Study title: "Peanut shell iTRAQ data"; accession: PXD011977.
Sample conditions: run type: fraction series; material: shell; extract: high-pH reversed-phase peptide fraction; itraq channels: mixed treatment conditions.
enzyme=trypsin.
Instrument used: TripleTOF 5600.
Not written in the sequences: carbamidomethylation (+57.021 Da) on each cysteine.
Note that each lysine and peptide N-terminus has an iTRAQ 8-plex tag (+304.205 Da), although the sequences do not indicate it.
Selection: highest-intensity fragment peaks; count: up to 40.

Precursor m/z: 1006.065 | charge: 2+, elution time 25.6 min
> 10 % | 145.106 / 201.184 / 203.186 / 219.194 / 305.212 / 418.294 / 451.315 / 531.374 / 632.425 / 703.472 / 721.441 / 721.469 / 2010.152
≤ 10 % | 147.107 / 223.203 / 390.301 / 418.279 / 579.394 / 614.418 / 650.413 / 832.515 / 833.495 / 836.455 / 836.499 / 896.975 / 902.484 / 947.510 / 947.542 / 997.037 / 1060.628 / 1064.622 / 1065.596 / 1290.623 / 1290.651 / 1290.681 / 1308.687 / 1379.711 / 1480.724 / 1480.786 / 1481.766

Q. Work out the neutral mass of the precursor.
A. The expression (m/z − 1.00728) × 2 evaluates to 2010.115 Da.

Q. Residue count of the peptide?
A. 13 amino acid residues.

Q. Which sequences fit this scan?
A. LITAEDLDDAAQK
ID confidence: secure, 99%

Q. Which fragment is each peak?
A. 305.212 -> whole tag, 390.301 -> a1+, 418.294 -> b1+, 451.315 -> y1+, 531.374 -> b2+, 614.418 -> b3-H2O+, 632.425 -> b3+, 650.413 -> y3+, 703.472 -> b4+, 721.441 -> y4+, 832.515 -> b5+, 947.542 -> b6+, 997.037 -> precursor-H2O++, 1060.628 -> b7+, 1290.651 -> y9-H2O+, 1290.681 -> b9+, 1379.711 -> y10+, 1480.724 -> y11+

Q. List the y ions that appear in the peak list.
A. y1, y3, y4, y10 and y11.

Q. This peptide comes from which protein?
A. Succinate--CoA ligase [ADP-forming] subunit beta, mitochondrial (Ahy_A02g009260, A0A445EGP6), residues 403 to 415; it is shared, with other genes numbering 1.

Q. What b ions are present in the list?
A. b1, b2, b3, b4, b5, b6, b7 and b9.